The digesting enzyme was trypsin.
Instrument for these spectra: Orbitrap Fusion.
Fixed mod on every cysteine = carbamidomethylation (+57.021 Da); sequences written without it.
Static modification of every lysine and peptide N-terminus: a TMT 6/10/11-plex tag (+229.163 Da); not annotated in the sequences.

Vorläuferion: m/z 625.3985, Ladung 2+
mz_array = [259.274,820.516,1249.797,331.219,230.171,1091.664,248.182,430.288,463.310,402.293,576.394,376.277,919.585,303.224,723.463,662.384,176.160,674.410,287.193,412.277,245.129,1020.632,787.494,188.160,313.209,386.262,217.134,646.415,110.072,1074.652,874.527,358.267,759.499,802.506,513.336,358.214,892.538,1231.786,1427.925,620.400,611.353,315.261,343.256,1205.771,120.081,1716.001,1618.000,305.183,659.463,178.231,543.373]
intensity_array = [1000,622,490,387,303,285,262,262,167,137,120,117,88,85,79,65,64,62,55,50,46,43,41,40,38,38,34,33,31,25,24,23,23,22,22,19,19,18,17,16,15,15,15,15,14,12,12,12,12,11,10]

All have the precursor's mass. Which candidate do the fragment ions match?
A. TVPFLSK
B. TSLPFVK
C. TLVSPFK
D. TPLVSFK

A.

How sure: 0.99
Ions assigned: imm. F 120.081 | internal-PF-CO 217.134 | intact tag 230.171 | internal-PF 245.129 | a1 303.224 | b1 331.219 | internal-PFL 358.214 | y1-H2O 358.267 | y1 376.277 | a2 402.293 | b2-H2O 412.277 | b2 430.288 | y2 463.310 | y3 576.394 | a4 646.415 | b4 674.410 | y4 723.463 | a5 759.499 | b5 787.494 | y5-H2O 802.506 | y5 820.516 | b6 874.527 | y6 919.585 | precursor 1249.797